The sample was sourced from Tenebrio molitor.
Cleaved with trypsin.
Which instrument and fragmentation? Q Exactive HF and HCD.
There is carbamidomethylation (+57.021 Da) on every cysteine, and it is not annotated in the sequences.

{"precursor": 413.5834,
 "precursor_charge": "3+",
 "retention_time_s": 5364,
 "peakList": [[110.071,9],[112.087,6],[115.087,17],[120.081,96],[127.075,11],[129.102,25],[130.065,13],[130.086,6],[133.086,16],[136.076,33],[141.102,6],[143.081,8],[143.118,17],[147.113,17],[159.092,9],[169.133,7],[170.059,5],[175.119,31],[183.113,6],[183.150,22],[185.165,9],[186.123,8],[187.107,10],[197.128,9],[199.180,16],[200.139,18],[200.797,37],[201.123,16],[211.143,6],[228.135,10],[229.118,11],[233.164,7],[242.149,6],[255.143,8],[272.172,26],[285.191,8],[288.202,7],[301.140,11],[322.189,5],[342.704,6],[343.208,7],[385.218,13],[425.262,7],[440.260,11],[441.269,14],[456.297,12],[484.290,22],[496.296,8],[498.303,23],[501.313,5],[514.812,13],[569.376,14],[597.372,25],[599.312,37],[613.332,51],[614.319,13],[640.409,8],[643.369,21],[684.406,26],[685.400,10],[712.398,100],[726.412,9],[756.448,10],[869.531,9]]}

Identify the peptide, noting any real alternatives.
AAVQLIFAHLR (confidence 99%)

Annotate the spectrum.
110.071	Imm-H
112.087	Imm-R-NH3
115.087	a2
120.081	Imm-F
143.081	b2
175.119	y1
242.149	b3
288.202	y2
322.189	y5 2+
425.262	y3
496.296	y4
643.369	y5
726.412	b7-NH3
756.448	y6
869.531	y7